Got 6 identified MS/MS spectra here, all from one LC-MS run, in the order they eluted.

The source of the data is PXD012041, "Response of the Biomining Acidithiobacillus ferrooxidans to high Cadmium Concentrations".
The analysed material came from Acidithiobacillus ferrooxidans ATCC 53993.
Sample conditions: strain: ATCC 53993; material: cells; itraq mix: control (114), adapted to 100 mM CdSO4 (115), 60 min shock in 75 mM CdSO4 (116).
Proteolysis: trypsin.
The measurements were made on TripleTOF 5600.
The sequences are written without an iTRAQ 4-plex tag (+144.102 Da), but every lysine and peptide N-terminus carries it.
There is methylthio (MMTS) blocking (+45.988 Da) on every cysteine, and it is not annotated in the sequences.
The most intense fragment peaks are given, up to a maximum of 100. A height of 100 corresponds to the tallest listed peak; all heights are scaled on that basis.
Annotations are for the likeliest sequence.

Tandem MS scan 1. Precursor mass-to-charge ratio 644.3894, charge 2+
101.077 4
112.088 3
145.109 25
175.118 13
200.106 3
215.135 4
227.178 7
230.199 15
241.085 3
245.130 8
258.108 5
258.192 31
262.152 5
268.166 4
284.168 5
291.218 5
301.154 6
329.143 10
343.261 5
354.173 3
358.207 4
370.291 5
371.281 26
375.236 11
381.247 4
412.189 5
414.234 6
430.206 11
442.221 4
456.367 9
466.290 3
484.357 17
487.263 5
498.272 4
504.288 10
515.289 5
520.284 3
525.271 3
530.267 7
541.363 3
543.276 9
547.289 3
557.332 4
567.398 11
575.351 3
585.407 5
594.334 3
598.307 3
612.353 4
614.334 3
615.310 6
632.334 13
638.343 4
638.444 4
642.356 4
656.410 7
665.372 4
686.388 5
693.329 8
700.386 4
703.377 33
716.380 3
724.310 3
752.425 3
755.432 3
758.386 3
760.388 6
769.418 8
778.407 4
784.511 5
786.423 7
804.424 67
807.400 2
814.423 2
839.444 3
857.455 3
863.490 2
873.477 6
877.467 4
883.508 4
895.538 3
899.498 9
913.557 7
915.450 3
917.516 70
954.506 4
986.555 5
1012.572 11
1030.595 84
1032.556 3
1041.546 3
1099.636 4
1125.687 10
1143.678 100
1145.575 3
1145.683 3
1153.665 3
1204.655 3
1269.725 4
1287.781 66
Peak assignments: 175.118 = y(1) | 262.152 = y(2) | 375.236 = y(3) | 632.334 = y(5) | 703.377 = y(6) | 804.424 = y(7) | 917.516 = y(8) | 1030.595 = y(9) | 258.192 = b(1) | 371.281 = b(2) | 484.357 = b(3) | 585.407 = b(4) | 784.511 = b(6) | 913.557 = b(7) | 358.207 = y(3)-NH3 | 614.334 = y(5)-H2O | 615.310 = y(5)-NH3 | 786.423 = y(7)-H2O | 899.498 = y(8)-H2O | 1012.572 = y(9)-H2O | 567.398 = b(4)-H2O | 638.444 = b(5)-H2O | 895.538 = b(7)-H2O | 230.199 = a(1) | 456.367 = a(3) | 1287.781 = precursor | 227.178 = int. LL | 258.108 = int. QE | 301.154 = int. TAQ | 414.234 = int. LTAQ | 112.088 = imm(R-NH3) | 145.109 = whole tag
First choice: LLLTAQEISR (99%)
Mods: only the fixed ones
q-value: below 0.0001
Protein match: Cupin domain-containing protein (DN052_10365, A0A2W1KNH0)

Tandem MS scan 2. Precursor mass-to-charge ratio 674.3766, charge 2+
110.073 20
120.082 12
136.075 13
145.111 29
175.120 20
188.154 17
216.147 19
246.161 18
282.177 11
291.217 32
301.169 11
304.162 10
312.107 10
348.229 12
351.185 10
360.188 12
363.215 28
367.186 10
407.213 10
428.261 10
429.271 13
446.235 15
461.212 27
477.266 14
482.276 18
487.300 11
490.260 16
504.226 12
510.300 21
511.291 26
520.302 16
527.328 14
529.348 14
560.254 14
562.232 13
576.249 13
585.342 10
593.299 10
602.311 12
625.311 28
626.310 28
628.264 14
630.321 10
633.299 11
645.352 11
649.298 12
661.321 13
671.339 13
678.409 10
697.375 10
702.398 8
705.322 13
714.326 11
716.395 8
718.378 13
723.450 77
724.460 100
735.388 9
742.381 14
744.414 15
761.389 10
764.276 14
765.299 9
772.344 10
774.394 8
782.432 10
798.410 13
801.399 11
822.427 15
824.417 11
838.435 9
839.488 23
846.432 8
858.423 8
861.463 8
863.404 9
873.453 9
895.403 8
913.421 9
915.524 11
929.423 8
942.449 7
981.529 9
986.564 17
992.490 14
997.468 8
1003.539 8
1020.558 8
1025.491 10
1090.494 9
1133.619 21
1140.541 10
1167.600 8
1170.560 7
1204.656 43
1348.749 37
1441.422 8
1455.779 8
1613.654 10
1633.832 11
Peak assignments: 175.120 = y(1) | 527.328 = y(5) | 723.450 = y(7) | 216.147 = b(1) | 363.215 = b(2) | 625.311 = b(4) | 510.300 = y(5)-NH3 | 188.154 = a(1) | 120.082 = imm(F) | 145.111 = whole tag
First choice: AFFDPVPAIAR (99%)
Mods: only the fixed ones
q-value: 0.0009
Protein match: UvrABC system protein A (uvrA, A0A2W1KES0)

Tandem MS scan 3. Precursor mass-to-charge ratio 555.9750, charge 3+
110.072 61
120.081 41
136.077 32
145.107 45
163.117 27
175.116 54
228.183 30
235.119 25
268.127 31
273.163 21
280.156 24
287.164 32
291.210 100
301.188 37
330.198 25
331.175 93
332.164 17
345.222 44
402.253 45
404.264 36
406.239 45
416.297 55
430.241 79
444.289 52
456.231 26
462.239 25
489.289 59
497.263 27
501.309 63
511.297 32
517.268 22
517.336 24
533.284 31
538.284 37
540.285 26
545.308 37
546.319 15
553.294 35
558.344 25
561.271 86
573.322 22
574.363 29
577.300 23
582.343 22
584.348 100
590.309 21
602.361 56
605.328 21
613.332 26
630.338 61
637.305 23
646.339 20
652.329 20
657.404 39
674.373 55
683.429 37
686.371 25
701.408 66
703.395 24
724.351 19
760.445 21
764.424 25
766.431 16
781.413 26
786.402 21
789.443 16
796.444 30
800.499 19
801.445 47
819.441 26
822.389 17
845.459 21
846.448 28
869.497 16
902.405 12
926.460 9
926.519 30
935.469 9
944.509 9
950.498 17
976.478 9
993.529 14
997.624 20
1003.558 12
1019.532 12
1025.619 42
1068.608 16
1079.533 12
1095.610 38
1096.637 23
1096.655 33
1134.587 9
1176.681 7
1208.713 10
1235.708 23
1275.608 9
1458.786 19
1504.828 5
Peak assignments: 175.116 = y(1) | 701.408 = y(7) | 845.459 = y(9) | 553.294 = y(11)^2+ | 331.175 = b(2) | 430.241 = b(3) | 561.271 = b(4) | 674.373 = b(5) | 613.332 = y(6)-NH3 | 402.253 = a(3) | 120.081 = imm(F)
First choice: ADVMLFGSAGGVIER (85%)
Mods: only the fixed ones
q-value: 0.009
Protein match: Ribose-5-phosphate isomerase A (rpiA, B5ENJ5)

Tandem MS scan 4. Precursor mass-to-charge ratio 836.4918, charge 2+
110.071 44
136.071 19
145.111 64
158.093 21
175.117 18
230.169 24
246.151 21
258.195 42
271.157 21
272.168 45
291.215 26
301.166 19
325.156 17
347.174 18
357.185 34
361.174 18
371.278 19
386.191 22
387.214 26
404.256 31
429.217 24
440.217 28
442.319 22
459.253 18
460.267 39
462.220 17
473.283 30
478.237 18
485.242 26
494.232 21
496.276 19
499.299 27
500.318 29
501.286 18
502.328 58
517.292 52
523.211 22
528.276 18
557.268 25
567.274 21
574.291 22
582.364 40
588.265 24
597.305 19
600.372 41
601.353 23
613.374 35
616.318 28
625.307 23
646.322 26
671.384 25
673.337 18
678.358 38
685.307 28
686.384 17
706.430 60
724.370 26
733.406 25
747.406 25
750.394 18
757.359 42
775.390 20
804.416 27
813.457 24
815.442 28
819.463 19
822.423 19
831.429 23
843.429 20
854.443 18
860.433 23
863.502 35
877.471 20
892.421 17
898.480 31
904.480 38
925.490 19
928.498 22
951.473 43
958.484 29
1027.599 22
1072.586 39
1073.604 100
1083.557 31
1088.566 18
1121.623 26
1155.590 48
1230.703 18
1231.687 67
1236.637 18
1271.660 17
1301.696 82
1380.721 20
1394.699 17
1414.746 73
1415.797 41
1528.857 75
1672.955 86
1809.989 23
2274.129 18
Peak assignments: 175.117 = y(1) | 502.328 = y(4) | 1072.586 = y(10) | 1301.696 = y(13) | 258.195 = b(1) | 371.278 = b(2) | 442.319 = b(3) | 600.372 = b(5) | 158.093 = y(1)-NH3 | 528.276 = y(10)-NH3^2+ | 582.364 = b(5)-H2O
First choice: LLAGTPASSIDTIIR (90%)
Mods: only the fixed ones
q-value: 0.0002
Protein match: Phosphoserine phosphatase (serB, A0A2W1KL98)

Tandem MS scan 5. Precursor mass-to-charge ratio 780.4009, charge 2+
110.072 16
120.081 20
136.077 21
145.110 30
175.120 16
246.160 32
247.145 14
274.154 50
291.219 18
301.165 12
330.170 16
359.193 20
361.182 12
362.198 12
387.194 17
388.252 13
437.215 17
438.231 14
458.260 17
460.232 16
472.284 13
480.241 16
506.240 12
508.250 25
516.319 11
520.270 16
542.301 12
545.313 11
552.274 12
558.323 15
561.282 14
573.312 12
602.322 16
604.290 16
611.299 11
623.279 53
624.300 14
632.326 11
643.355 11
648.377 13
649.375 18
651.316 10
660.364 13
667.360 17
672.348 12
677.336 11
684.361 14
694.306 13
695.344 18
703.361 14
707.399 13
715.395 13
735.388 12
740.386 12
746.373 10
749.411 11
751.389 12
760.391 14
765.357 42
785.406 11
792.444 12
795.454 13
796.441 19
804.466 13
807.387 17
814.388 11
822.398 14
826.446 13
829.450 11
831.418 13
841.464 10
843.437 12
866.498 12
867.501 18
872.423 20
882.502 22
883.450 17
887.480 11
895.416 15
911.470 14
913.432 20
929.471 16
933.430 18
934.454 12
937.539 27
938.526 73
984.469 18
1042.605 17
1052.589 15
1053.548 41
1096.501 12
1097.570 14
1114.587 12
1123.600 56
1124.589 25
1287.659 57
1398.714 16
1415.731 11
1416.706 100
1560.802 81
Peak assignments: 175.120 = y(1) | 246.160 = y(2) | 648.377 = y(6) | 795.454 = y(7) | 866.498 = y(8) | 937.539 = y(9) | 1123.600 = y(11) | 274.154 = b(1) | 437.215 = b(2) | 508.250 = b(3) | 623.279 = b(4) | 694.306 = b(5) | 765.357 = b(6) | 120.081 = imm(F) | 136.077 = imm(Y) | 145.110 = whole tag
First choice: EYADAAFALFAAR (99%)
Mods: only the fixed ones
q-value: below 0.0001
Protein match: FAD-dependent thymidylate synthase (thyX, A0A2W1K5Z5)

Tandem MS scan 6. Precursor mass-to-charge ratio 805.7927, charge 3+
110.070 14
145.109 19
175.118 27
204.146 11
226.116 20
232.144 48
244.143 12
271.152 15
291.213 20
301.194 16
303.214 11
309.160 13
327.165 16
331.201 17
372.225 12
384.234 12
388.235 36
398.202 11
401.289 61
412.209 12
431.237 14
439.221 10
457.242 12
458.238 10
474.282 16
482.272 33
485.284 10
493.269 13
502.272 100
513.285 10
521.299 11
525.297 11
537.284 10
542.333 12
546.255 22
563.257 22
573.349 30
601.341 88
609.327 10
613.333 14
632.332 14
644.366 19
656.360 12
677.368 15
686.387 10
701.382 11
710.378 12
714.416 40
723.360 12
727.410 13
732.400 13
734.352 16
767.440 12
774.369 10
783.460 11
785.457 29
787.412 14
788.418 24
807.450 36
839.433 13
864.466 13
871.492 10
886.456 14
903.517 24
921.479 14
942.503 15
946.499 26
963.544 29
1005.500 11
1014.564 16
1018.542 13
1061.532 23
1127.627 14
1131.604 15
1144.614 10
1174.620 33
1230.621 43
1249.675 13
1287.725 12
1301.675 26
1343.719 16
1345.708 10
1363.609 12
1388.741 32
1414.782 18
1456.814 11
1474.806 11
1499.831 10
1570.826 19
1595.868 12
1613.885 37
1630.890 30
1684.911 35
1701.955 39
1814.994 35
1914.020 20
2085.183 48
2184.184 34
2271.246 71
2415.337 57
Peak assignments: 175.118 = y(1) | 401.289 = y(3) | 644.366 = y(6) | 807.450 = y(7) | 963.544 = y(8) | 482.272 = y(8)^2+ | 1630.890 = y(14) | 1701.955 = y(15) | 1814.994 = y(16) | 1014.564 = y(18)^2+ | 2085.183 = y(19) | 2184.184 = y(20) | 232.144 = b(1) | 388.235 = b(3) | 502.272 = b(4) | 601.341 = b(5) | 714.416 = b(6) | 785.457 = b(7) | 946.499 = y(8)-NH3 | 1061.532 = y(9)-NH3 | 1174.620 = y(10)-NH3 | 1287.725 = y(11)-NH3 | 1388.741 = y(12)-NH3 | 1613.885 = y(14)-NH3 | 1684.911 = y(15)-NH3 | 767.440 = b(7)-H2O | 204.146 = a(1) | 303.214 = a(2) | 474.282 = a(4) | 573.349 = a(5) | 2415.337 = precursor | 226.116 = int. PQ | 327.165 = int. PQT | 398.202 = int. APQT | 145.109 = whole tag
First choice: SVGNVIAPQTIIDRYGADILR (99%)
Mods: only the fixed ones
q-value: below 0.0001
Protein match: Isoleucine--tRNA ligase (ileS, A0A2W1K678)